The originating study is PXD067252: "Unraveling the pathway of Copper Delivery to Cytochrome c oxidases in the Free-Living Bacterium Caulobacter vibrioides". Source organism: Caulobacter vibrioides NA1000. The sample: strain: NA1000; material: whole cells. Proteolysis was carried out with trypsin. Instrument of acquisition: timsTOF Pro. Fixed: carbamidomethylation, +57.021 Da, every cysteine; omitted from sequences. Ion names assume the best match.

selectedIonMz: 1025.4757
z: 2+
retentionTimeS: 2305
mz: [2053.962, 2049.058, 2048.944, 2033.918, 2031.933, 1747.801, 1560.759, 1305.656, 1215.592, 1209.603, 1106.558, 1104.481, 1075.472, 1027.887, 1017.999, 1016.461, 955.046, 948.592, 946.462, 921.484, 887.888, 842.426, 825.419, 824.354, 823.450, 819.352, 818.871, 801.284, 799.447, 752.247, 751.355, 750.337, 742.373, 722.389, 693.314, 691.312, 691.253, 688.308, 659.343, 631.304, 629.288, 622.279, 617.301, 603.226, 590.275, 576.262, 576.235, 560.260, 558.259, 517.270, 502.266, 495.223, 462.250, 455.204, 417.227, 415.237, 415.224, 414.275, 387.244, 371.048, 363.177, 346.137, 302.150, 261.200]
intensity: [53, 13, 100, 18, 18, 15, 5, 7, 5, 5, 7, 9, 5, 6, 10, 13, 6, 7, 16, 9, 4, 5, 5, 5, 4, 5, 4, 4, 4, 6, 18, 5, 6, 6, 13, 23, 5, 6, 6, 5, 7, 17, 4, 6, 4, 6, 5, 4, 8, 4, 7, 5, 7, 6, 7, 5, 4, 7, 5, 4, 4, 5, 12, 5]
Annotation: {"363.177": "y3 +GMR", "462.250": "y4 +V", "622.279": "y5 +C", "693.314": "y6 +A", "750.337": "y7 +G", "946.462": "y9 +PV", "631.304": "y12++ +SID", "302.150": "b3 +MAV", "415.237": "b4 +I", "502.266": "b5 +S", "617.301": "b6 +N(+0.98)", "1104.481": "b11", "387.244": "a4", "1016.461": "parent-H2O++"}
Likeliest peptide: MAVISN(+0.98)DGSIDPVGACVGMR
Assignment confidence: probable
Not ruled out: MAVISNDGSIDPVGACVGMR at M+1 (outside chance)
PTMs: deamidation on N6
Formula: C83H140N24O30S3
Precursor mass error: +1.9 ppm
Intensity explained: 20%
Bond coverage: 11 of 19
Protein match: Transcription termination/antitermination protein NusA (nusA, A0A0H3C3M7)
Protein positions: 245-264
Taxon: Caulobacter vibrioides
Order taken from the database: M1-V3, D7-G8, S9-D11, P12-V13, G18-R20